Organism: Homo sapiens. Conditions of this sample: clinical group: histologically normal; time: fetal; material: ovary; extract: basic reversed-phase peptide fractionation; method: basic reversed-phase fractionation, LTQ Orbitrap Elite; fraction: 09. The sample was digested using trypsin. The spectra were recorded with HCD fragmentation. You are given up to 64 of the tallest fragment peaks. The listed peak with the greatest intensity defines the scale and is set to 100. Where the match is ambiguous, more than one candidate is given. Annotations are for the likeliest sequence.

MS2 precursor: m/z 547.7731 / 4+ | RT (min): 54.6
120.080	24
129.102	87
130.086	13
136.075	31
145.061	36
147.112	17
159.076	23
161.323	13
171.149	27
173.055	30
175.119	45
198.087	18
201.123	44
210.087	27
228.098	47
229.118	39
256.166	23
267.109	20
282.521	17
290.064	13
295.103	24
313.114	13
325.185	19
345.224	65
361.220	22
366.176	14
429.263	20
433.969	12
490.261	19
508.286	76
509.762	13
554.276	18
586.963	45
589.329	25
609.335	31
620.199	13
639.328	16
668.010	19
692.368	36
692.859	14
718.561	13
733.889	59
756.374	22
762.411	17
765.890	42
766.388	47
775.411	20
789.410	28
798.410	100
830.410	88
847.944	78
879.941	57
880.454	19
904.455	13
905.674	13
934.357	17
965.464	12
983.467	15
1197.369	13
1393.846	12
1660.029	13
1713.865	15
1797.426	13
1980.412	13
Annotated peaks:
* 175.119 = y(1) +R
* 345.224 = y(3) +AV
* 508.286 = y(4) +Y
* 609.335 = y(5) +T
* 756.374 = y(6) +M[+15.9949]
* 765.890 = y(12)(2+)
* 830.410 = y(13)(2+) +E
* 879.941 = y(14)(2+) +V
* 586.963 = y(14)(3+)
* 173.055 = b(2) +DG
* 692.368 = y(6)-CH4SO
* 733.889 = y(12)-CH4SO(2+)
* 798.410 = y(13)-CH4SO(2+)
* 847.944 = y(14)-CH4SO(2+)
* 313.114 = b(4)-H2O
* 145.061 = a(2)
* 256.166 = internal-GVV
* 120.080 = imm F
* 136.075 = imm Y
* 766.388 = y(12)(2+) iso1
What it could be:
1. DGTGVVEFVRKEDM[+15.9949]TYAVR, probability 99%
Modified residues: oxidation on M14
Molecular formula: C94H150N26O32S
Calculated monoisotopic mass: 2187.0630 Da
Error: +0.1 ppm
Explained intensity: 51%
Protein's organism: Homo sapiens
Precursor neutral mass: 2187.063 Da
Residues the ladder does not order: D1-G2, T3-V5, F8-D13, A17-V18